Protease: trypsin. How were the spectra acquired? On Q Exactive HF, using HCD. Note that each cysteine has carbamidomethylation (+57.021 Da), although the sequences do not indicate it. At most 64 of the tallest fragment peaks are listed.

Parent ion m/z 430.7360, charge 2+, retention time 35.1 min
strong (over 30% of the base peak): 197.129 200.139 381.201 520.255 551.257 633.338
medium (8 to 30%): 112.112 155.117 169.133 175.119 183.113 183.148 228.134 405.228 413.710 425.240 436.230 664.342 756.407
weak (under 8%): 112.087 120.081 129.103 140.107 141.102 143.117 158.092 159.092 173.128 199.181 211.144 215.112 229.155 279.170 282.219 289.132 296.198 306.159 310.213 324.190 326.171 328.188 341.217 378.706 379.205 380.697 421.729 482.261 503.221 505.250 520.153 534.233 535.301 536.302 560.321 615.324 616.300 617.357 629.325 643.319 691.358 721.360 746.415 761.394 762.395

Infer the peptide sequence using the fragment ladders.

The precursor's neutral mass is 859.457 Da, given m/z 430.7360 and charge 2+.

From a start of water plus a proton (19.018), the y ions read from the C-terminal end:
y1 175.119: +156.101 = R
y2 306.159: +131.040 = M
y3 405.228: +99.069 = V
y4 520.255: +115.027 = D
y5 633.338: +113.083 = L/I
y6 746.415: +113.077 = L/I
The whole peptide (MH+) lies 114.05 above the last y ion, matching N

The b ladder begins at 1.007 (a proton) and is read from the N-terminus:
b2 228.134: +227.127 = possibly A + R, or L/I + N, or Q + V
b3 341.217: +113.083 = L/I

The matched sequence, NLIDVMR, has a theoretical mass of 859.459 Da. The masses do not tell L from I, so that choice is not read from the ladders.

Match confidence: very high
Fragment annotation: 175.119 y1 +R; 306.159 y2 +M; 405.228 y3 +V; 520.255 y4 +D; 633.338 y5 +I; 746.415 y6 +L; 228.134 b2 +NL; 341.217 b3 +I; 158.092 y1-NH3; 289.132 y2-NH3; 615.324 y5-H2O; 324.190 b3-NH3; 200.139 a2; 421.729 precursor-H2O^2; 328.188 internal IDV; 112.087 Imm-R-NH3